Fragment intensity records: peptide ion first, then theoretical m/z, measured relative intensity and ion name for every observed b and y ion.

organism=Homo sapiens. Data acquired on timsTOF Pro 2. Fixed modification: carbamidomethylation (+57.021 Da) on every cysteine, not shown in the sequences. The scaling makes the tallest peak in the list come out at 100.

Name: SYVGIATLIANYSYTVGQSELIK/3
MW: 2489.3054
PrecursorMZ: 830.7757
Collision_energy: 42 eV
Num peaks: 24
350.171 20 b3
407.193 32 b4
487.779 23 y9 2+
502.324 23 y4
520.277 34 b5
569.311 32 y10 2+
589.356 12 y5
591.314 11 b6
692.361 15 b7
694.359 21 y12 2+
717.414 16 y6
774.436 100 y7
805.445 11 b8
873.504 17 y8
918.529 16 b9
974.552 37 y9
989.567 11 b10
1042.567 13 y19 2+
1103.609 18 b11
1137.615 20 y10
1224.647 11 y11
1266.673 11 b12
1353.705 8 b13
1501.753 14 y13

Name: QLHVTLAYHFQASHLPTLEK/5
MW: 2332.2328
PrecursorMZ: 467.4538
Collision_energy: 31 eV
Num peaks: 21
276.155 72 y2
294.174 79 y5 2+
379.209 59 b3
389.239 55 y3
490.287 100 y4
532.288 35 b9 2+
562.309 57 y10 2+
579.325 34 b5
587.340 91 y5
692.409 59 b6
700.424 70 y6
748.886 35 b13 2+
763.446 23 b7
837.483 39 y7
924.515 46 y8
926.509 74 b8
928.489 35 y16 2+
1046.552 48 y18 2+
1123.611 31 y10
1270.679 33 y11
1496.765 6 b13

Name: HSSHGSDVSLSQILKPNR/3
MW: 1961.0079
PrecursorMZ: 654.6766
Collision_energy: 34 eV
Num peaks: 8
386.215 65 y3
514.310 85 y4
534.830 100 y9 2+
627.394 25 y5
740.478 66 y6
825.950 8 y15 2+
955.568 52 y8
1094.486 32 b11

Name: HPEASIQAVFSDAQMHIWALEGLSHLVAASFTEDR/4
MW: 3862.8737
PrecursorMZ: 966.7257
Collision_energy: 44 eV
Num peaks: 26
235.119 64 b2
435.199 33 b4
467.243 77 b9 2+
522.231 39 b5
540.777 54 b10 2+
635.315 63 b6
641.807 64 b12 2+
667.305 32 y5
751.884 58 y14 2+
754.337 35 y6
763.373 18 b7
825.374 42 y7
834.410 100 b8
875.404 61 b16 2+
896.411 51 y8
908.465 39 y17 2+
931.946 60 b17 2+
933.479 54 b9
995.479 37 y9
1001.505 50 y18 2+
1058.047 12 y19 2+
1108.563 60 y10
1126.577 74 y20 2+
1245.622 23 y11
1332.654 22 y12
1353.643 25 b13